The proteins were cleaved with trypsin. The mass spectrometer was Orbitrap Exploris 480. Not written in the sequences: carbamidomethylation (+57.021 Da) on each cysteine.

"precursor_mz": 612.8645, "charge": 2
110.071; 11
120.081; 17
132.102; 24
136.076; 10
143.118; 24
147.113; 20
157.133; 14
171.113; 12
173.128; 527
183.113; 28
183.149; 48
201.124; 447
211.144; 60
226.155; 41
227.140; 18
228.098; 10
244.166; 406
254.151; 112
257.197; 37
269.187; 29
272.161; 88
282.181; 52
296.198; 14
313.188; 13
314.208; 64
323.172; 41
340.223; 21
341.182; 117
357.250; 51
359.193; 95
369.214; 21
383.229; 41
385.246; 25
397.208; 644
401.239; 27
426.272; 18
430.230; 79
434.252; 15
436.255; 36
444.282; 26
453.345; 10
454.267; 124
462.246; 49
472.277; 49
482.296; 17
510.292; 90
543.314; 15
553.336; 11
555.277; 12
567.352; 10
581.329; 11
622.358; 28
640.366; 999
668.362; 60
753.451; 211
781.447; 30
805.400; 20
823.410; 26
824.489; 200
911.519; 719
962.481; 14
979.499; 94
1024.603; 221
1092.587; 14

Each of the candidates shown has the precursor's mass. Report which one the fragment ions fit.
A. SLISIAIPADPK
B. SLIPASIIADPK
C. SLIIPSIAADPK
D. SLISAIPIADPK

D
The counts of b and y ions that match are 11 for A, 10 for B, 8 for C and 14 for D.

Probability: 99%
Explained peaks:
147.113 → y1+
173.128 → a2+
183.113 → b2-H2O+
183.149 → internal IP-CO
201.124 → b2+
211.144 → internal IP
226.155 → y2-H2O+
227.140 → y2-NH3+
244.166 → y2+
254.151 → internal ISA-H2O
272.161 → internal ISA
282.181 → internal AIP
296.198 → b3-H2O+
314.208 → b3+
341.182 → y3-H2O+
359.193 → y3+
369.214 → internal SAIP
383.229 → b4-H2O+
385.246 → internal LISA
397.208 → internal PIAD
401.239 → b4+
430.230 → y4+
444.282 → a5+
454.267 → b5-H2O+
472.277 → b5+
543.314 → y5+
567.352 → b6-H2O+
622.358 → y6-H2O+
640.366 → y6+
753.451 → y7+
824.489 → y8+
911.519 → y9+
1024.603 → y10+